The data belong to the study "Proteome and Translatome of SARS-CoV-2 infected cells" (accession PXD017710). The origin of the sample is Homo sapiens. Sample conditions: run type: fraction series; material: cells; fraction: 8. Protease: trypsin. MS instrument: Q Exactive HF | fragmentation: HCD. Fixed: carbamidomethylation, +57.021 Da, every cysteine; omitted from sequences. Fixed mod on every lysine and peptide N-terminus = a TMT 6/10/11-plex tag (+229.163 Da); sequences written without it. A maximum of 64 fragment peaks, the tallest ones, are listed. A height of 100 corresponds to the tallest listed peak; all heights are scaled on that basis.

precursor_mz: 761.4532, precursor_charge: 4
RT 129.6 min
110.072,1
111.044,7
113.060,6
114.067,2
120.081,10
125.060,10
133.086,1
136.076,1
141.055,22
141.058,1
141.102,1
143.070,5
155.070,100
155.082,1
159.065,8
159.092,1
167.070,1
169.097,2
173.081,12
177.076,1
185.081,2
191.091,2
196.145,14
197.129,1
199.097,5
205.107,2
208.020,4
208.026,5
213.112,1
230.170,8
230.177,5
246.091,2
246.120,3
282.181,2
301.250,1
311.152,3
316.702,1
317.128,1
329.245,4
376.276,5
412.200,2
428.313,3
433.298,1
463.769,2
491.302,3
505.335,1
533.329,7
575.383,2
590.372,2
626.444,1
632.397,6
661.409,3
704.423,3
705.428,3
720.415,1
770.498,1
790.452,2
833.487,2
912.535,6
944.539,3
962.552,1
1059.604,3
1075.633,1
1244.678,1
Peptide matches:
1) FGVVQTTLPAILNTLLTLQEAVDK	0.90
Intensity explained: 16%
Bond coverage: 9 of 23
Precursor neutral mass: 3041.784 Da
Peak identities: y(1) 376.276 | y(2) 491.302 | y(3) 590.372 | y(4) 661.409 | y(5) 790.452 | b(3) 533.329 | b(4) 632.397 | b(7) 962.552 | b(8) 1075.633 | b(7)-H2O 944.539 | a(3) 505.335 | imm(F) 120.081 | whole tag 230.170